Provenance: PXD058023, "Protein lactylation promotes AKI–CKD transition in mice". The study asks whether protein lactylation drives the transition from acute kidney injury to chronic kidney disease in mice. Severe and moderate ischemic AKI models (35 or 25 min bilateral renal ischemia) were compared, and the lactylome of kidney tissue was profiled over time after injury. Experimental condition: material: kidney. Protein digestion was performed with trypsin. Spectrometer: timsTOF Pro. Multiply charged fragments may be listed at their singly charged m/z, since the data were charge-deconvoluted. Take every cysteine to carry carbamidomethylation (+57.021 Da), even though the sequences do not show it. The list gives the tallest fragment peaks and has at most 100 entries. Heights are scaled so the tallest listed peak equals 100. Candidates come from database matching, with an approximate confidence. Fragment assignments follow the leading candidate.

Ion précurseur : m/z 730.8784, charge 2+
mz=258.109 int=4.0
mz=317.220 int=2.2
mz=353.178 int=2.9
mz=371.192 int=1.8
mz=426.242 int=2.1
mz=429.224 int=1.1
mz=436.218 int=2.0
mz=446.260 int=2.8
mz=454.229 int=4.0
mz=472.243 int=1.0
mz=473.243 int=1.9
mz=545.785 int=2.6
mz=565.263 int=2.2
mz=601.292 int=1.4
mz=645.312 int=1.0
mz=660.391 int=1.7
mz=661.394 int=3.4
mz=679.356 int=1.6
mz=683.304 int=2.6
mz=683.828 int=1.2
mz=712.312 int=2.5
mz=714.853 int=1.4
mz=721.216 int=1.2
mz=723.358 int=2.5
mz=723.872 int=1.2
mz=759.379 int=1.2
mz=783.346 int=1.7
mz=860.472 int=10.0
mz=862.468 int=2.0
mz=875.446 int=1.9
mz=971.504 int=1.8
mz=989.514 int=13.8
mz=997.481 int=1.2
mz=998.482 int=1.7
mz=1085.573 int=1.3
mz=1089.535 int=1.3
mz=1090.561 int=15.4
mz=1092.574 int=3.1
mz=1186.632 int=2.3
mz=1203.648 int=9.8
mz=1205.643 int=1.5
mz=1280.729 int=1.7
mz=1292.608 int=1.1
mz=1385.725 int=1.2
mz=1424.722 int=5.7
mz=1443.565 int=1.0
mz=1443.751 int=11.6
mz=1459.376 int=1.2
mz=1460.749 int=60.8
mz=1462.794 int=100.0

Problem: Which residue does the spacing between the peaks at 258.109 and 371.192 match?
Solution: Measured gap 113.083 versus residue mass 113.084: a match to leucine or isoleucine (L/I).

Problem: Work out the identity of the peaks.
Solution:
b2: 258.109
y3: 317.220
b3-H2O: 353.178
b3: 371.192
y4: 446.260
b4-H2O: 454.229
b4: 472.243
y9^2: 545.785
y5: 660.391
b6-H2O: 712.312
b7-H2O: 783.346
y7: 860.472
y8-H2O: 971.504
y8: 989.514
b8-H2O: 997.481
y9: 1090.561
y10-NH3: 1186.632
y10: 1203.648
precursor: 1460.749

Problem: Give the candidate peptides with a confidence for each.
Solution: EQLTEEAK(+86.04)EGIK (strong)

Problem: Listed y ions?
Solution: y3, y4, y5, y7, y8, y9 and y10.

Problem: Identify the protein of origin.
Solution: DnaJ homolog subfamily B member 11 (Dnajb11, Q99KV1), residues 329 to 340.

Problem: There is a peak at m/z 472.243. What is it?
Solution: The peak at m/z 472.243 is assigned to b4, which represents the first 4 residues (EQLT), charge 1+.

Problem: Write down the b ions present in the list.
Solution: b2, b3 and b4.